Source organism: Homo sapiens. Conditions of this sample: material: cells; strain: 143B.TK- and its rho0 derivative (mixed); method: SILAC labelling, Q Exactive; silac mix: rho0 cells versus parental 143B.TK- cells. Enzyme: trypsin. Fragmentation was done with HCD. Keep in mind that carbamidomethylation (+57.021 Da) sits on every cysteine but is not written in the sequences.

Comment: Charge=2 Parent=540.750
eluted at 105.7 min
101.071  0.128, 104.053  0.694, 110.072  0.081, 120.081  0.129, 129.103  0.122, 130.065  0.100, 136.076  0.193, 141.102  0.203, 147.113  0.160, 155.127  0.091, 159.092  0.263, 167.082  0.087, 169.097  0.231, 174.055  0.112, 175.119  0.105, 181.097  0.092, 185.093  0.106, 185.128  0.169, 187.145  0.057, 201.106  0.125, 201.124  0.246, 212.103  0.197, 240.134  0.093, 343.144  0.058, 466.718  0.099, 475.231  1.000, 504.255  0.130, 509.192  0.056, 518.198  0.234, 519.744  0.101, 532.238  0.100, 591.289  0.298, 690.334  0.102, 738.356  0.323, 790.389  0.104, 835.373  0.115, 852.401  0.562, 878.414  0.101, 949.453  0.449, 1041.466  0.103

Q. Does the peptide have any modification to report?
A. No modifications to list.

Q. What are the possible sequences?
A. MPNFSGNWK (confident)

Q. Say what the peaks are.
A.
104.053	M immonium
120.081	F immonium
129.103	y1-H2O
147.113	y1
159.092	W immonium
201.106	a2
212.103	PN internal
343.144	b3
466.718	y8-NH3++
475.231	y8++
504.255	y4
532.238	prec-NH3++
591.289	y5
738.356	y6
835.373	y7-NH3
852.401	y7
949.453	y8